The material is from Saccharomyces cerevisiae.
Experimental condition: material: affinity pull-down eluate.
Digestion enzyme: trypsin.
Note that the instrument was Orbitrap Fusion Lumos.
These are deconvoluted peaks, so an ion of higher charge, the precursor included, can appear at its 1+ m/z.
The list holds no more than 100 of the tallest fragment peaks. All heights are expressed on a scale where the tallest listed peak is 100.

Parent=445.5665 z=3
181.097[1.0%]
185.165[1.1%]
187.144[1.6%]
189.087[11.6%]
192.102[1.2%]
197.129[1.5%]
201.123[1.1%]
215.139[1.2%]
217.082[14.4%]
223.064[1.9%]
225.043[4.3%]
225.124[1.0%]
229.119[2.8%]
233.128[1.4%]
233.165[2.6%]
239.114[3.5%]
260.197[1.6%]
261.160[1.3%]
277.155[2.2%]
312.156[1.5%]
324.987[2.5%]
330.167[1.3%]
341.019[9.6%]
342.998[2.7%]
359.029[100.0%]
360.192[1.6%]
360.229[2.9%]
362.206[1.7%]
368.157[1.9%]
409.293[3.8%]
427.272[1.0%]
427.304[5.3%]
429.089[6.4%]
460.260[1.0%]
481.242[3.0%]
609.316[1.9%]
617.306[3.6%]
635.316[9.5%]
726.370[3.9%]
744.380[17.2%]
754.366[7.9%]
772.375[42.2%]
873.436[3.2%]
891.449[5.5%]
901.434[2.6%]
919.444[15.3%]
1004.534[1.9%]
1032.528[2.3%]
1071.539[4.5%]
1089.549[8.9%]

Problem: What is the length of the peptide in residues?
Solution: 12 residues long.

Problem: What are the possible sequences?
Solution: {"HTELPGHFIGLN": 0.99}

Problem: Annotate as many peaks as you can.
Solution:
229.119: y2-NH3
239.114: b2
368.157: b3
481.242: b4
609.316: int. PGHFIG
617.306: b6-H2O
635.316: b6
744.380: a7
754.366: b7-H2O
772.375: b7
891.449: a8
901.434: b8-H2O
919.444: b8
1004.534: a9
1032.528: b9
1071.539: b10-H2O
1089.549: b10